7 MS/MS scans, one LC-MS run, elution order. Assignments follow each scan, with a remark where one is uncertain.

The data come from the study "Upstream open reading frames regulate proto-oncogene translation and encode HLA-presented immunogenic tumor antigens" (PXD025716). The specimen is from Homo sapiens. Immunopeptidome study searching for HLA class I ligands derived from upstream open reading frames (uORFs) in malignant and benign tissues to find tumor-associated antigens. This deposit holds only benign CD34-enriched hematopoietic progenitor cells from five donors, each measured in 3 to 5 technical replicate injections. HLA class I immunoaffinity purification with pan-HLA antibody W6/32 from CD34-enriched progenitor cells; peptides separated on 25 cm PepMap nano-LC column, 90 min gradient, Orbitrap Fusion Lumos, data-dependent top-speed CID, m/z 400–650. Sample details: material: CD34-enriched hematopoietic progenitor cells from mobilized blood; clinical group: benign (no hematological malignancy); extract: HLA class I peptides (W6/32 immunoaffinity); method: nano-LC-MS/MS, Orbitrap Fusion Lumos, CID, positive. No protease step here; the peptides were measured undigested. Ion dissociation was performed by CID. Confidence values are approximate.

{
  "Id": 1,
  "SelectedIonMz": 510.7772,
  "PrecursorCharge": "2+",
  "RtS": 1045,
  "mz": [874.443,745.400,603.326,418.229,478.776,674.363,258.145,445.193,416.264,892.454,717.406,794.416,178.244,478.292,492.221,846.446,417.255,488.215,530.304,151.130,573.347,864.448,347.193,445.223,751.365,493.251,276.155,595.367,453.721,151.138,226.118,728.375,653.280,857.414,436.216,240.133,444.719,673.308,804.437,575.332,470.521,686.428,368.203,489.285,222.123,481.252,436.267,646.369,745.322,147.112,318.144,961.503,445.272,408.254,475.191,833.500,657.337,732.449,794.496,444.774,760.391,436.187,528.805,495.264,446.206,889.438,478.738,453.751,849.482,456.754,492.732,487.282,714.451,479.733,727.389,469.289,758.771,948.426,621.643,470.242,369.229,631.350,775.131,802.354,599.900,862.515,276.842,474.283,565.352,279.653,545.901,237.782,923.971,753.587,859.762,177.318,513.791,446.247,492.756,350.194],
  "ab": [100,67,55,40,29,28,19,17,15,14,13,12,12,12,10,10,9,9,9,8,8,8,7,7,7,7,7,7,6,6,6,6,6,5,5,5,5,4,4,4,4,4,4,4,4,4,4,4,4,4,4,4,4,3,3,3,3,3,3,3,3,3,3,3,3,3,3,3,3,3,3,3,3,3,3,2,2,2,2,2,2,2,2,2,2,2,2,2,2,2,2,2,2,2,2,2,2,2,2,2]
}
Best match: RIFGEAAEK, 99%
From protein: Neurofibromin (NF1, P21359)
Neutral mass: 1019.540 Da
Stretches of unproven order: F3-G4
Annotated peaks: y1 = 147.112 | y2 = 276.155 | y3 = 347.193 | y4 = 418.229 | y7 = 751.365 | y8 = 864.448 | b4 = 474.283 | b5 = 603.326 | b6 = 674.363 | b7 = 745.400 | b8 = 874.443 | y2-H2O = 258.145 | b6-NH3 = 657.337 | b7-H2O = 727.389 | b7-NH3 = 728.375 | b8-NH3 = 857.414 | a5 = 575.332 | a6 = 646.369 | a7 = 717.406 | a8 = 846.446

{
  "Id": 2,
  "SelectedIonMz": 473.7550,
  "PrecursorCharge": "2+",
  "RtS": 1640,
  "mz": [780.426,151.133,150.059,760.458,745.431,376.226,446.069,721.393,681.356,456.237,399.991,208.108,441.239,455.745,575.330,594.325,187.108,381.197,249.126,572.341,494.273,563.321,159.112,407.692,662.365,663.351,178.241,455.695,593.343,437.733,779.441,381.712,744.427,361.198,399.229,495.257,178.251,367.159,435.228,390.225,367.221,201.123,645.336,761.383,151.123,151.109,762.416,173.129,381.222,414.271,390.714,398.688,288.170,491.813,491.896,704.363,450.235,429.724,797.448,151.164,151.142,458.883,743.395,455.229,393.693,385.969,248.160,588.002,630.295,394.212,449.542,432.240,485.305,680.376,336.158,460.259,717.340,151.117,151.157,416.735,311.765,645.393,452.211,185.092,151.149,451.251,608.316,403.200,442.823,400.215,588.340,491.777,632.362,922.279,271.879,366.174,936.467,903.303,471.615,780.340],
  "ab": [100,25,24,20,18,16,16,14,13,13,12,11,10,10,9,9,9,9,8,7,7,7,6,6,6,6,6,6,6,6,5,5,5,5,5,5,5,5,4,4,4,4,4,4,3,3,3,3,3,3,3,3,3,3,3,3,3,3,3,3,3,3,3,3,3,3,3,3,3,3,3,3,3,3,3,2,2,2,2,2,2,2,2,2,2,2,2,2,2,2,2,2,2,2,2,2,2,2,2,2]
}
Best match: QPSAKVSVM, 99%
From protein: CDK5 regulatory subunit-associated protein 2 (CDK5RAP2, Q96SN8)
Neutral mass: 945.495 Da
Stretches of unproven order: Q1-P2, S3-A4
Annotated peaks: y1 = 150.059 | y2 = 249.126 | y3 = 336.158 | y4 = 435.228 | y5 = 563.321 | y7 = 721.393 | y7++ = 361.198 | b8 = 797.448 | b8++ = 399.229 | y7-NH3 = 704.363 | b2-H2O = 208.108 | b4-H2O = 366.174 | b4-NH3 = 367.159 | b5-H2O = 494.273 | b5-NH3 = 495.257 | b6-H2O = 593.343 | b6-NH3 = 594.325 | b7-H2O = 680.376 | b7-NH3 = 681.356 | b8-H2O = 779.441 | b8-NH3 = 780.426 | b8-H2O++ = 390.225 | b8-NH3++ = 390.714 | int. KVSV = 414.271

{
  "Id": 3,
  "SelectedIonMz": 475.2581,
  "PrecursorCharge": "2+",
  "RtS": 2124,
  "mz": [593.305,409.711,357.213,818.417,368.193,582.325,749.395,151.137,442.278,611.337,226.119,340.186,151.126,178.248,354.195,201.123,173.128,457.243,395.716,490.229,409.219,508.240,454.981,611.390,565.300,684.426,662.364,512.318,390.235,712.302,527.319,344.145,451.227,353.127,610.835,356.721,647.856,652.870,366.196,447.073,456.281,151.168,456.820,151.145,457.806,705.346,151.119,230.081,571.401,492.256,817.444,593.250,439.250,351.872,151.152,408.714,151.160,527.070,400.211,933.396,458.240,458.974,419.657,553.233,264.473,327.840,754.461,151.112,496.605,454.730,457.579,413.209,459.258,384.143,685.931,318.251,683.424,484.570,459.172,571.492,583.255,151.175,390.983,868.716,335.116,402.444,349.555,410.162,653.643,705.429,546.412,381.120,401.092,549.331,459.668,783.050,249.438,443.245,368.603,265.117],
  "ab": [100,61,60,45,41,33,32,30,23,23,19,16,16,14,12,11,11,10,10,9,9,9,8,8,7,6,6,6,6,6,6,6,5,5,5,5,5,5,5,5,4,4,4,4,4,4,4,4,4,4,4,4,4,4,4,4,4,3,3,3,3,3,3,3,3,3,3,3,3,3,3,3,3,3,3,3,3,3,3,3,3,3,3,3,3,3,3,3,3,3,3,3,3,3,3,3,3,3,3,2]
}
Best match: APAQPQPQL, 80%
Neutral mass: 948.502 Da
Annotated peaks: y3 = 357.213 | y5 = 582.325 | b4 = 368.193 | b6 = 593.305 | b8 = 818.417 | y3-NH3 = 340.186 | y5-NH3 = 565.300 | int. QPQP = 451.227

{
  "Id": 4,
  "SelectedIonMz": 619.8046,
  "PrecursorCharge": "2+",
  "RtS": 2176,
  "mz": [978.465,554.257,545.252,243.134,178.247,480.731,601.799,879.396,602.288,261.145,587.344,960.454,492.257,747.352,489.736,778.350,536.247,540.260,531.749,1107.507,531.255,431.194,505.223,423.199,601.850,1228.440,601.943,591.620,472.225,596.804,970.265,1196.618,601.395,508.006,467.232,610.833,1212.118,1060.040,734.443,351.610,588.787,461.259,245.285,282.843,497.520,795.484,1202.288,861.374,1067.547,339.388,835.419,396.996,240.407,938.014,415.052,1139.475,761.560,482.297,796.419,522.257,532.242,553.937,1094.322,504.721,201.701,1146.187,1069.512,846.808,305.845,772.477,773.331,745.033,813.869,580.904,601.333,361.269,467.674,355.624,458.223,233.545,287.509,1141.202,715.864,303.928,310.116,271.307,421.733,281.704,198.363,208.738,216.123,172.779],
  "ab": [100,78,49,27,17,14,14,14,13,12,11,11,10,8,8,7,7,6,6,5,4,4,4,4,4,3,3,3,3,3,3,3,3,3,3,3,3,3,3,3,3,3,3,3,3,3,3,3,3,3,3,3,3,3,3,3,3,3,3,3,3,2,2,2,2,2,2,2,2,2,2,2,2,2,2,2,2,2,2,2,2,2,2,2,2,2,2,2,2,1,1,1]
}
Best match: SPHAVDGNTVEL, 90%
From protein: Heterogeneous nuclear ribonucleoprotein A0 (HNRNPA0, Q13151)
Neutral mass: 1237.595 Da
Stretches of unproven order: S1-V5, D6-N8
Annotated peaks: y2 = 261.145 | y4 = 461.259 | y7 = 747.352 | b5 = 492.257 | b8 = 778.350 | b9 = 879.396 | b10 = 978.465 | b10++ = 489.736 | b11 = 1107.507 | b11++ = 554.257 | y2-H2O = 243.134 | b9-H2O++ = 431.194 | b10-H2O = 960.454 | b10-H2O++ = 480.731 | b11-H2O++ = 545.252 | int. HAVD = 423.199

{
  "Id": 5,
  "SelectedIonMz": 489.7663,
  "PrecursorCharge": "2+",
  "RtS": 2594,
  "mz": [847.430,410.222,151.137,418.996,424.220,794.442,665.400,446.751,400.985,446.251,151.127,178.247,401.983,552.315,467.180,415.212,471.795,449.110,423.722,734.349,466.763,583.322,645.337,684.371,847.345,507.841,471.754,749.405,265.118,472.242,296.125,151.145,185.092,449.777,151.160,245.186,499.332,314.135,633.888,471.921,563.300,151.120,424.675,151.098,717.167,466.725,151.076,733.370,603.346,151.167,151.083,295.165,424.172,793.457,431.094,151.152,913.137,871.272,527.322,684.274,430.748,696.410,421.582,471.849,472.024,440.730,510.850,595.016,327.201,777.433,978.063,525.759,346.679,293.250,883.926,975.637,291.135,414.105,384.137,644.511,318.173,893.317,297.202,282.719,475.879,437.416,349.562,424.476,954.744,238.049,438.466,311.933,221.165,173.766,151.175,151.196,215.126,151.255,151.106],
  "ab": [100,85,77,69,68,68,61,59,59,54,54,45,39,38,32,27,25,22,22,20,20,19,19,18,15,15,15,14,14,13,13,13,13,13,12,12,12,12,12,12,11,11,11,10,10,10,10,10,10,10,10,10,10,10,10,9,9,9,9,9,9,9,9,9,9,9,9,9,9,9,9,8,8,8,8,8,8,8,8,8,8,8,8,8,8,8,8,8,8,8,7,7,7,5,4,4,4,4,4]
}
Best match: SPELRTYL, 99%
From protein: 28S rRNA (uridine-N(3))-methyltransferase (SPOUT1, Q5T280)
Neutral mass: 977.518 Da
Stretches of unproven order: none
Annotated peaks: y2 = 295.165 | y4 = 552.315 | y5 = 665.400 | y6 = 794.442 | y7++ = 446.251 | b2 = 185.092 | b3 = 314.135 | b5 = 583.322 | b6 = 684.371 | b7 = 847.430 | b7++ = 424.220 | b3-H2O = 296.125 | b7-H2O++ = 415.212 | y7++ 13C = 446.751

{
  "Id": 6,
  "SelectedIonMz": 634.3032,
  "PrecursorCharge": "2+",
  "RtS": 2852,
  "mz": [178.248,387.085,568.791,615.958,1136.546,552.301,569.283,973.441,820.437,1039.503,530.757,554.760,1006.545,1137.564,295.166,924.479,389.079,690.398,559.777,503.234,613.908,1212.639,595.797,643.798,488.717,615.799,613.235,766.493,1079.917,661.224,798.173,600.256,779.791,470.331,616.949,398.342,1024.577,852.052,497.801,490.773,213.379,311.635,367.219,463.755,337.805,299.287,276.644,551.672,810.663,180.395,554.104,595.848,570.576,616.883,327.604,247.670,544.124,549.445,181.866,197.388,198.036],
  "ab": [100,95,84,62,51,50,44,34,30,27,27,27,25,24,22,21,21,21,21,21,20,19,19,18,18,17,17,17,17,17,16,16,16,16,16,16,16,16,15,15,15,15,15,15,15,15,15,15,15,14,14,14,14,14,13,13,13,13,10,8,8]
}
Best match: MPDSLRSGEYL, 90%
From protein: Protein ELYS (AHCTF1, Q8WYP5)
Neutral mass: 1266.592 Da
Stretches of unproven order: M1-P2, S4-E9, Y10-L11
Annotated peaks: y2 = 295.166 | y8 = 924.479 | y9 = 1039.503 | b9 = 973.441 | y10-H2O++ = 559.777

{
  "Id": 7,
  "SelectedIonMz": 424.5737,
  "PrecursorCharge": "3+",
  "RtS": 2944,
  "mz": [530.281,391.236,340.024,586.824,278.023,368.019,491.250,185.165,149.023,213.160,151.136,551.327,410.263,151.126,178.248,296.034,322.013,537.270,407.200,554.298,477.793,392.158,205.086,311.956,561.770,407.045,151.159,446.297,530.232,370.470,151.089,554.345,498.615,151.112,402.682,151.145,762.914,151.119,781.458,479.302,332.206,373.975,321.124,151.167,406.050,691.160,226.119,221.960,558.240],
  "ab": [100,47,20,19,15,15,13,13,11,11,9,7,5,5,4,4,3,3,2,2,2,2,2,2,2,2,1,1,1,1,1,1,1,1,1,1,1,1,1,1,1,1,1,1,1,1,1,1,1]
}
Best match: VIYDVKYLMK, 99%
From protein: CCR4-NOT transcription complex subunit 7 (CNOT7, Q9UIV1)
Neutral mass: 1270.699 Da
Stretches of unproven order: Y3-D4, V5-K6, L8-K10
Annotated peaks: y3 = 391.236 | y4 = 554.298 | y6 = 781.458 | y8++ = 530.281 | y9++ = 586.824 | b2 = 213.160 | b4 = 491.250 | y4-NH3 = 537.270 | a2 = 185.165